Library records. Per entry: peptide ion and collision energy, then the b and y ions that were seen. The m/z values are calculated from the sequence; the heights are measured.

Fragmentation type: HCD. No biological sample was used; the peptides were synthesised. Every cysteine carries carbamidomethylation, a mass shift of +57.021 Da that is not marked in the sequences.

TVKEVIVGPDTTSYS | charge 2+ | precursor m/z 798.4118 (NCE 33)
[106.050 3] <y1>
[201.123 28] <b2>
[269.113 85] <y2>
[329.218 24] <b3>
[356.145 7] <y3>
[413.755 2] <b8^2>
[457.193 6] <y4>
[458.261 77] <b4>
[519.795 4] <b10^2>
[557.329 100] <b5>
[558.241 5] <y5>
[670.413 76] <b6>
[769.482 77] <b7>
[770.320 16] <y7>
[826.503 26] <b8>
[827.342 32] <y8>
[926.410 13] <y9>
[1038.583 10] <b10>
[1139.631 5] <b11>
[1240.678 5] <b12>
[1327.710 7] <b13>
[1395.700 3] <y13>

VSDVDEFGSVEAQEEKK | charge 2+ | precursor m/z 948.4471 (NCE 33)
[187.108 20] <b2>
[302.135 85] <b3>
[533.293 20] <y4>
[661.352 13] <y5>
[732.389 34] <y6>
[861.431 40] <y7>
[960.500 16] <y8>
[1047.532 18] <y9>
[1104.553 100] <y10>
[1251.622 65] <y11>
[1380.664 15] <y12>
[1495.691 17] <y13>

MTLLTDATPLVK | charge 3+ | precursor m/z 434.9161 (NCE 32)
[147.113 62] <y1>
[228.663 12] <y4^2>
[233.095 100] <b2>
[246.181 37] <y2>
[346.180 24] <b3>
[359.265 16] <y3>
[456.318 62] <y4>
[459.264 5] <b4>
[557.366 6] <y5>
[560.311 3] <b5>
[628.403 3] <y6>
[675.338 4] <b6>
[743.430 4] <y7>

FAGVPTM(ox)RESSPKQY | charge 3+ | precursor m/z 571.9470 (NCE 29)
[182.081 4] <y1>
[219.113 76] <b2>
[276.134 100] <b3>
[310.140 20] <y2>
[375.203 13] <b4>
[419.701 1] <y7^2>
[438.235 2] <y3>
[472.255 1] <b5>
[497.751 1] <y8^2>
[503.245 1] <b9^2>
[535.287 11] <y4>
[571.269 10] <y9^2>
[621.793 2] <y10^2>
[622.320 2] <y5>
[670.319 82] <y11^2>
[702.851 1] <b13^2>
[709.352 1] <y6>
[719.853 2] <y12^2>
[748.364 28] <y13^2>
[766.880 1] <b14^2>
[783.883 11] <y14^2>
[838.394 1] <y7>
[994.495 1] <y8>
[1141.531 1] <y9>
[1179.546 1] <b11>
[1242.578 1] <y10>
[1339.631 1] <y11>

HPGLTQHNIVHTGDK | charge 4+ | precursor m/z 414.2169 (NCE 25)
[147.113 10] <y1>
[210.608 1] <y4^2>
[235.119 18] <b2>
[262.140 2] <y2>
[279.138 9] <y5^2>
[292.140 1] <b3>
[317.669 4] <b6^2>
[319.161 8] <y3>
[328.672 2] <y6^2>
[340.846 6] <y9^3>
[385.214 3] <y7^2>
[386.198 5] <b7^2>
[412.220 8] <b11^3>
[420.209 28] <y4>
[442.235 7] <y8^2>
[443.220 18] <b8^2>
[445.902 2] <b12^3>
[454.909 1] <y12^3>
[464.909 1] <b13^3>
[473.916 6] <y13^3>
[499.762 22] <b9^2>
[503.252 17] <b14^3>
[506.267 100] <y14^3>
[506.272 100] <b5>
[510.765 25] <y9^2>
[549.296 12] <b10^2>
[557.268 18] <y5>
[574.794 1] <y10^2>
[617.826 2] <b11^2>
[625.318 7] <y11^2>
[634.331 9] <b6>
[656.336 15] <y6>
[681.860 4] <y12^2>
[710.371 18] <y13^2>
[769.420 6] <y7>
[883.463 5] <y8>
[1020.522 1] <y9>

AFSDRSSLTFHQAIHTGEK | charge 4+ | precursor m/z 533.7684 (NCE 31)
[147.113 12] <y1>
[219.113 10] <b2>
[276.155 1] <y2>
[286.145 1] <y5^2>
[333.177 6] <y3>
[340.846 1] <y9^3>
[389.868 1] <y10^3>
[423.551 1] <y11^3>
[434.225 15] <y4>
[442.235 1] <y8^2>
[510.765 18] <y9^2>
[519.267 1] <y14^3>
[571.283 15] <y5>
[584.299 8] <y10^2>
[609.643 3] <y16^3>
[625.302 2] <b11^2>
[634.823 9] <y11^2>
[638.654 100] <y17^3>
[684.367 7] <y6>
[687.676 39] <y18^3>
[689.331 6] <b12^2>
[724.849 6] <b13^2>
[751.337 5] <b7>
[755.405 15] <y7>
[781.392 2] <b14^2>
[864.421 3] <b8>
[883.463 14] <y8>
[965.469 1] <b9>
[1020.522 4] <y9>
[1112.537 1] <b10>

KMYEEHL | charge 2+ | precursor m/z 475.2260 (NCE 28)
[132.102 22] <y1>
[260.143 10] <b2>
[269.161 33] <y2>
[398.203 19] <y3>
[409.679 100] <b6^2>
[423.206 3] <b3>
[527.246 11] <y4>
[552.249 6] <b4>
[681.291 24] <b5>
[690.309 86] <y5>
[818.350 25] <b6>
[821.350 96] <y6>

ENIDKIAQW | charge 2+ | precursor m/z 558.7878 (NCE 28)
[205.097 100] <y1>
[244.093 10] <b2>
[333.156 4] <y2>
[404.193 2] <y3>
[645.372 2] <y5>
[713.383 2] <b6>
[760.399 13] <y6>
[784.420 4] <b7>
[873.483 8] <y7>
[912.479 4] <b8>

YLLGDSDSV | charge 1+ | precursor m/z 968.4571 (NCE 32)
[118.086 1] <y1>
[205.118 13] <y2>
[277.155 100] <b2>
[320.145 4] <y3>
[390.239 10] <b3>
[407.177 4] <y4>
[447.260 5] <b4>
[522.204 3] <y5>
[562.287 9] <b5>
[579.226 9] <y6>
[649.319 3] <b6>
[692.310 22] <y7>
[764.346 5] <b7>
[805.394 3] <y8>
[851.378 2] <b8>

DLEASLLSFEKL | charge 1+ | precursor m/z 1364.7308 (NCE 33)
[229.118 31] <b2>
[260.197 56] <y2>
[358.161 65] <b3>
[389.239 21] <y3>
[429.198 71] <b4>
[516.230 93] <b5>
[536.308 38] <y4>
[623.340 100] <y5>
[629.314 68] <b6>
[736.424 49] <y6>
[742.398 40] <b7>
[829.430 19] <b8>
[849.508 20] <y7>
[936.540 18] <y8>
[976.499 4] <b9>
[1007.577 17] <y9>
[1105.541 5] <b10>
[1136.620 6] <y10>
[1233.636 2] <b11>
[1249.704 6] <y11>

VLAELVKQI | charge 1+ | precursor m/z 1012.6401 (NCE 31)
[213.160 20] <b2>
[260.160 19] <y2>
[284.197 15] <b3>
[388.255 57] <y3>
[413.239 100] <b4>
[487.324 17] <y4>
[526.324 84] <b5>
[625.392 29] <b6>
[753.487 7] <b7>
[800.488 7] <y7>
[881.545 51] <b8>

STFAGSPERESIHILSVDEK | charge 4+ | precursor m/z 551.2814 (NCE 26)
[147.113 9] <y1>
[189.087 17] <b2>
[276.155 15] <y2>
[336.155 3] <b3>
[470.759 6] <y8^2>
[577.283 4] <y5>
[599.311 35] <y16^3>
[622.990 43] <y17^3>
[672.013 100] <y18^3>
[690.367 14] <y6>
[705.695 3] <y19^3>
[713.388 5] <y12^2>
[803.451 8] <y7>
[826.436 6] <y14^2>
[869.952 14] <y15^2>
[898.463 9] <y16^2>